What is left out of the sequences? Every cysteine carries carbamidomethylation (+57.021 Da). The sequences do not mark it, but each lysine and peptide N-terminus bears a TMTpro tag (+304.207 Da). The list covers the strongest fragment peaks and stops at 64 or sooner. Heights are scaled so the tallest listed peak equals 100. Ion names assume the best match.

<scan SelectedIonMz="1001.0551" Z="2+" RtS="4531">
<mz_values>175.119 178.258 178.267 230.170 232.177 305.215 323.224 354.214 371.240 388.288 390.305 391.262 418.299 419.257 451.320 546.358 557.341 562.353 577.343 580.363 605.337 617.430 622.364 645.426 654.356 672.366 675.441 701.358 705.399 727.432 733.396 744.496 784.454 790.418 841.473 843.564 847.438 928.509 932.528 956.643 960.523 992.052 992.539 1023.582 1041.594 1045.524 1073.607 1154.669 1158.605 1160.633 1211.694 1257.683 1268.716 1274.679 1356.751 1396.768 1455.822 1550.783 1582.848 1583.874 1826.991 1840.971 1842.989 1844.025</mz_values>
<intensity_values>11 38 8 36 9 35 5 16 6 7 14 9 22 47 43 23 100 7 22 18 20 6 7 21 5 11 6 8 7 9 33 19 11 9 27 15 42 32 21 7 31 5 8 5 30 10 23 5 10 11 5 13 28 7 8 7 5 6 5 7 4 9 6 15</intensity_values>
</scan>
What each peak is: 451.320 = y(1), 580.363 = y(2), 727.432 = y(3), 784.454 = y(4), 841.473 = y(5), 928.509 = y(6), 1041.594 = y(7), 1154.669 = y(8), 1211.694 = y(9), 1268.716 = y(10), 1396.768 = y(11), 1582.848 = y(12), 419.257 = b(1), 605.337 = b(2), 733.396 = b(3), 790.418 = b(4), 847.438 = b(5), 960.523 = b(6), 1073.607 = b(7), 1160.633 = b(8), 1274.679 = b(10), 1550.783 = b(12), 562.353 = y(2)-H2O, 1023.582 = y(7)-H2O, 391.262 = a(1), 577.343 = a(2), 705.399 = a(3), 932.528 = a(6), 992.052 = parent-H2O++, 992.539 = parent-NH3++, 305.215 = tag ion
Best match: NWQGGILSGGFEK
Posterior probability: 99%
Competing matches: none found
PTMs: only the fixed ones | Explained intensity: 54% | Bonds covered: 12 of 12 | From protein: Pyruvate dehydrogenase phosphatase regulatory subunit, mitochondrial (Pdpr, Q7TSQ8) | Location: 294-306 | Observed mass: 2000.096 Da

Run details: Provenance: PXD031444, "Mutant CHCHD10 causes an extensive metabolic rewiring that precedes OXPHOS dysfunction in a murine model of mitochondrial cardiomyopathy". The origin of the sample is Mus musculus. The sample: material: heart. Peptides were produced with trypsin as the protease. Recorded with HCD fragmentation (instrument: Orbitrap Fusion Lumos).